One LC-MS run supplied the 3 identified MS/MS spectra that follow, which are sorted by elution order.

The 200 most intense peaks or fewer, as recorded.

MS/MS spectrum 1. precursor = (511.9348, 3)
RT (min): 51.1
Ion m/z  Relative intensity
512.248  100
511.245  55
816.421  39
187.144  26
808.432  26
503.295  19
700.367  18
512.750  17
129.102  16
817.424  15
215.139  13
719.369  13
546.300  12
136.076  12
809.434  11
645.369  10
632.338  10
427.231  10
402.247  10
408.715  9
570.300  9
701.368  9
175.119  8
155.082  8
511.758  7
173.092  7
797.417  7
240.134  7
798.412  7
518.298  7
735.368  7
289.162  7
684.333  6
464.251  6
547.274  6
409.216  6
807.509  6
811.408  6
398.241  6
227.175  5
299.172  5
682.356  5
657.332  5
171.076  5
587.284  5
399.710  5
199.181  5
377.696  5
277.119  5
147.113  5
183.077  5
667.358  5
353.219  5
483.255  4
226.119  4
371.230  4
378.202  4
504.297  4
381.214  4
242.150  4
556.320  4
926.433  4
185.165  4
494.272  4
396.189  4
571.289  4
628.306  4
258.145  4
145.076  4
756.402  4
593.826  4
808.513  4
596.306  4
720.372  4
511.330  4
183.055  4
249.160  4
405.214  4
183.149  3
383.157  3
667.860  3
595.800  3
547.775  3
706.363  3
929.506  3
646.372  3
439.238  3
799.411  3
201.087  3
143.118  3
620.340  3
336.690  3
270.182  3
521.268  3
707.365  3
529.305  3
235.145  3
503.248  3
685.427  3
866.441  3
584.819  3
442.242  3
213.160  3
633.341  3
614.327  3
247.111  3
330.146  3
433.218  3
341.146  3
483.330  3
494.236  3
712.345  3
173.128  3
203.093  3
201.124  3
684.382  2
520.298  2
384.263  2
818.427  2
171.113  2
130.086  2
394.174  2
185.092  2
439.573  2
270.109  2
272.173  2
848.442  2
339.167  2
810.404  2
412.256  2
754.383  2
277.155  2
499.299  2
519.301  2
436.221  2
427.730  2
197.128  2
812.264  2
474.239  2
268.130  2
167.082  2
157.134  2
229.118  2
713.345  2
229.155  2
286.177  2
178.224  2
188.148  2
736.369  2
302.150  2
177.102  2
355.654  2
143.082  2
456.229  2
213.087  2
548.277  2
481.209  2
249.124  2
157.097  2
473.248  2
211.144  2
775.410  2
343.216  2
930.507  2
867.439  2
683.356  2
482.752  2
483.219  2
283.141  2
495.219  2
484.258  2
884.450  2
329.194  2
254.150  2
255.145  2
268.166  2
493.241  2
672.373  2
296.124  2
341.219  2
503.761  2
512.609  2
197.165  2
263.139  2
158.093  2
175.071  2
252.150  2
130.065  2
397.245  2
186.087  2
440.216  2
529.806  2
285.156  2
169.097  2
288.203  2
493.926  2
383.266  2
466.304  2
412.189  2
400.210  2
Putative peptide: EAFEKIPSETLNR
Reliability: 99%
Lower-ranked matches: none
Assignments: y7 816.421; y4 503.295; b6-H2O 700.367; y7 M+1 817.424; y6 719.369; y5 632.338; y3 402.247; y7 2+ 408.715; b6-H2O M+1 701.368; y1 175.119; a2 173.092; b7-H2O 797.417; internal FEKI 518.298; y2 289.162; y7 2+ M+1 409.216; b5-H2O 587.284; b7-NH3 2+ 399.710; b2-H2O 183.077; y11 2+ 667.358; internal EKI-H2O 353.219; internal EKI 371.230; y4 M+1 504.297; y10 2+ 593.826; y6 M+1 720.372; internal FEK 405.214; y11 2+ M+1 667.860; y8 929.506; b2 201.087; y9 2+ 529.305; y10-H2O 2+ 584.819; y5 M+1 633.341; y5-H2O 614.327; b3-H2O 330.146; y9-H2O 2+ 520.298; y7 M+2 818.427; internal FEKI M+1 519.301; y8 M+1 930.507; b8-H2O 884.450; y1-NH3 158.093; y4 2+ 252.150; y9 2+ M+1 529.806; b7-NH3 2+ M+1 400.210

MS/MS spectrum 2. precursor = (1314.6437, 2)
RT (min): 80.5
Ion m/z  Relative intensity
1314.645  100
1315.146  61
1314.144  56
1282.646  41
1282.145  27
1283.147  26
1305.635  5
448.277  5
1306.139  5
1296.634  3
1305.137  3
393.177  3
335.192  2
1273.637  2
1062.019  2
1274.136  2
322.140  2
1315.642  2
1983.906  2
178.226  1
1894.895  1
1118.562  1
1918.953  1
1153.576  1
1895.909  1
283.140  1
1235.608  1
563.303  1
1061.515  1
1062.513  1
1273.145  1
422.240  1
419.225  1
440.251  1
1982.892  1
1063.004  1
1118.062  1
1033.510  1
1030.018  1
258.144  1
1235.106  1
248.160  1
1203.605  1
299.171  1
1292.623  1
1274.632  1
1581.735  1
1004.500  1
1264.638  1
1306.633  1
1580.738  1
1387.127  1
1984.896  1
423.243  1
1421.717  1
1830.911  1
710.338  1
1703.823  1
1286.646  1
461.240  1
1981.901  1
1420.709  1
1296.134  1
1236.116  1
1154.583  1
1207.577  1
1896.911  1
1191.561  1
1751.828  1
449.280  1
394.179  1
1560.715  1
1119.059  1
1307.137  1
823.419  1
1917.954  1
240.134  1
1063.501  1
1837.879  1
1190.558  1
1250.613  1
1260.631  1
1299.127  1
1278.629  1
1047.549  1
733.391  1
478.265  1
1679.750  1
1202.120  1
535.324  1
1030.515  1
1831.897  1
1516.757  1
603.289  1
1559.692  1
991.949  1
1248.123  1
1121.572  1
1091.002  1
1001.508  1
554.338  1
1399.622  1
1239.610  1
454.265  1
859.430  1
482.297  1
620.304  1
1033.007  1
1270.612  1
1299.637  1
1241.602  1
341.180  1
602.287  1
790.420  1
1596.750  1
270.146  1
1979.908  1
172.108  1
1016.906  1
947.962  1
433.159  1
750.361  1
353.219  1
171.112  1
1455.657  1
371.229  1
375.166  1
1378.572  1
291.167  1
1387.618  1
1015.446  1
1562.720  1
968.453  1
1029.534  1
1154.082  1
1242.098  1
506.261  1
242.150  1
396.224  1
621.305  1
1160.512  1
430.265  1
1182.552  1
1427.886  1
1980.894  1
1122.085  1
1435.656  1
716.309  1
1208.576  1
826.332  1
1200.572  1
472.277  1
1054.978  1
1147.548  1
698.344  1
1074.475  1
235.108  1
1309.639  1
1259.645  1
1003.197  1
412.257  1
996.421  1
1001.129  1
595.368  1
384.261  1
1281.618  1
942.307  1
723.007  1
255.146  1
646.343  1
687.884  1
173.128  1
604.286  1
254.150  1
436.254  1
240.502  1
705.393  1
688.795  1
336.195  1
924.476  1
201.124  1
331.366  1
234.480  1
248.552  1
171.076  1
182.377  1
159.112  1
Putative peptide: SAYALGGLGSGIC[Carbamidomethyl]PNRETLM[Oxidation]DLSTK picked at isotope +1
Reliability: 99%
Lower-ranked matches: none
Assignments: prec 2+ M+1 1314.645; prec 2+ M+2 1315.146; prec 2+ 1314.144; prec-CH4SO 2+ M+1 1282.646; prec-CH4SO 2+ 1282.145; prec-CH4SO 2+ M+2 1283.147; prec-NH3 2+ 1305.635; y4 448.277; prec-NH3 2+ M+1 1306.139; prec-H2O 2+ 1305.137; b4 393.177; y3 335.192; y20 2+ M+1 1062.019; b3 322.140; prec 2+ M+3 1315.642; y17 1894.895; y21 2+ M+1 1118.562; b19 M+1 1918.953; y22 2+ 1153.576; y17 M+1 1895.909; y23 2+ M+1 1235.608; y5 563.303; y20 2+ 1061.515; y20 2+ M+2 1062.513; internal AYAL 419.225; y21 2+ 1118.062; b20 2+ M+1 1033.510; internal LGS 258.144; y23 2+ 1235.106; y2 248.160; internal ALGG 299.171; y13 M+1 1581.735; y18 2+ 1004.500; prec-NH3 2+ M+2 1306.633; y13 1580.738; y12 M+1 1421.717; y17-CH4SO 1830.911; y6 710.338; b17 1703.823; y12 1420.709; y23 2+ M+2 1236.116; y22 2+ M+2 1154.583; b13 1207.577; y17 M+2 1896.911; y4 M+1 449.280; b4 M+1 394.179; y21 2+ M+2 1119.059; prec-NH3 2+ M+3 1307.137; y7 823.419; b19 1917.954; internal LGS-H2O 240.134; y16 1837.879; b23 2+ 1190.558; b12 1047.549; b8 733.391; a5 478.265; b7-H2O M+1 603.289; y22-CH4SO 2+ 1121.572; b10-H2O 859.430; b7 620.304; b20 2+ 1033.007; b7-H2O 602.287; y17 2+ 947.962; b4-H2O 375.166; y13-H2O 1562.720; b12-H2O 1029.534; y22 2+ M+1 1154.082; b5 506.261; internal ALG 242.150; b7 M+1 621.305; y4-H2O 430.265; b13 M+1 1208.576; y6-CH4SO 646.343; a8 705.393; y3 M+1 336.195; y8 924.476

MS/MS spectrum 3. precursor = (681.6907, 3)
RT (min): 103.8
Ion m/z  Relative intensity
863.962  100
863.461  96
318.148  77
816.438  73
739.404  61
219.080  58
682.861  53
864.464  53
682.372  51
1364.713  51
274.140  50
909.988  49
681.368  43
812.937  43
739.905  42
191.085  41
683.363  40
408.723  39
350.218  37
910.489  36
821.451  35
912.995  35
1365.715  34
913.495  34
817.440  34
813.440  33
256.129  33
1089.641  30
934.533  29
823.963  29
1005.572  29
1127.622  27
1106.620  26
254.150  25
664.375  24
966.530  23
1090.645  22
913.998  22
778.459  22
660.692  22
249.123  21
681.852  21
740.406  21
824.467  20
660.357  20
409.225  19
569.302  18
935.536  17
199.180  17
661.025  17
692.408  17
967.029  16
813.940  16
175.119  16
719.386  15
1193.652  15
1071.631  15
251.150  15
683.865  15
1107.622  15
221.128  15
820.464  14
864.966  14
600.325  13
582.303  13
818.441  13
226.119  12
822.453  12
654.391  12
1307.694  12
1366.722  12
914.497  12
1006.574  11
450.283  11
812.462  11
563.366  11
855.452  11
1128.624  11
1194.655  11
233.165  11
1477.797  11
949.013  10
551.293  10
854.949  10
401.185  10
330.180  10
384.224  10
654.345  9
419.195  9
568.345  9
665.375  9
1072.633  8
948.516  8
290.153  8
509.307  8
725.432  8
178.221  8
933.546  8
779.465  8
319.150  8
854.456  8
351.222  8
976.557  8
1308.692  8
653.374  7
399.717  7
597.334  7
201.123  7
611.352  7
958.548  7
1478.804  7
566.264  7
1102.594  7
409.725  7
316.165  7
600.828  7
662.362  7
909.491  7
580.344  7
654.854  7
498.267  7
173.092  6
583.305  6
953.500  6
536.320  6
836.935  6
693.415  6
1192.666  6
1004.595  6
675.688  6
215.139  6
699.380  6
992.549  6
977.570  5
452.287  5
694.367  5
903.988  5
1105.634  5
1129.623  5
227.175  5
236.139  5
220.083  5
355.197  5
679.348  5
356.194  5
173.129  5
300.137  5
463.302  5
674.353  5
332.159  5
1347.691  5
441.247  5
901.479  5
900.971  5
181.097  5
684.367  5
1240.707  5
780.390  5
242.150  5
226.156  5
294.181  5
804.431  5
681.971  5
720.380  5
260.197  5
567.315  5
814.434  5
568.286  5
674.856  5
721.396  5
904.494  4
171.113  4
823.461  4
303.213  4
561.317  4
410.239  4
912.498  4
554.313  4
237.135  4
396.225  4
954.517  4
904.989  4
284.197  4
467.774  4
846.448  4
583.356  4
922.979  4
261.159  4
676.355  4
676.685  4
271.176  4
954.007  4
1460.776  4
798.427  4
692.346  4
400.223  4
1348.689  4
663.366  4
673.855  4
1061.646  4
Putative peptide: M[Oxidation]AVTFIGNSTAIQ[Deamidated]ELFKR
Reliability: 98%
Lower-ranked matches: none
Assignments: y15 2+ M+1 863.962; y15 2+ 863.461; b3 318.148; y13 2+ 739.404; b2 219.080; y15 2+ M+2 864.464; y12 1364.713; y14 2+ 812.937; y13 2+ M+1 739.905; a2 191.085; y6 821.451; y16 2+ 912.995; y12 M+1 1365.715; y16 2+ M+1 913.495; y14 2+ M+1 813.440; y7 934.533; y8 1005.572; y9 1106.620; b3-CH4SO 254.150; y16 2+ M+2 913.998; prec-CH4SO 3+ M+1 660.692; internal TF 249.123; y13 2+ M+2 740.406; prec-CH4SO 3+ 660.357; y7 M+1 935.536; prec-CH4SO 3+ M+2 661.025; y5 692.408; y14 2+ M+2 813.940; y1 175.119; y10 1193.652; y9 M+1 1107.622; internal TF-CO 221.128; y15 2+ M+3 864.966; y6 M+1 822.453; y11 1307.694; y12 M+2 1366.722; y16 2+ M+3 914.497; y8 M+1 1006.574; y3 450.283; y4 563.366; y15-NH3 2+ M+1 855.452; y10 M+1 1194.655; internal FI-CO 233.165; y13 1477.797; y17 2+ M+1 949.013; y15-NH3 2+ 854.949; b4-H2O 401.185; y11 2+ 654.345; b4 419.195; y17 2+ 948.516; a3 290.153; b3 M+1 319.150; y15-H2O 2+ 854.456; y11 M+1 1308.692; y10 2+ 597.334; internal VT 201.123; y13 M+1 1478.804; b5 566.264; internal TA 173.092; y5 M+1 693.415; prec-H2O 3+ 675.688; y16-H2O 2+ 903.988; b2 M+1 220.083; b4-CH4SO 355.197; b6 679.348; internal VT-CO 173.129; b3-H2O 300.137; y12-NH3 2+ 674.353; y12-NH3 1347.691; y6-NH3 804.431; y12-NH3 2+ M+1 674.856; y16-H2O 2+ M+1 904.494; internal AV 171.113; y6 M+2 823.461; y2 303.213; y16-H2O 2+ M+2 904.989; y7 2+ 467.774; internal FI 261.159; y13-NH3 1460.776; y12-NH3 M+1 1348.689; y12-H2O 2+ 673.855

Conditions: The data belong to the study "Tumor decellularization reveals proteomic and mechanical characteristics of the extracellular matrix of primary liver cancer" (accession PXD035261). Source organism: Homo sapiens. Digestion: trypsin. MS/MS on Orbitrap Fusion Lumos, fragmentation by HCD.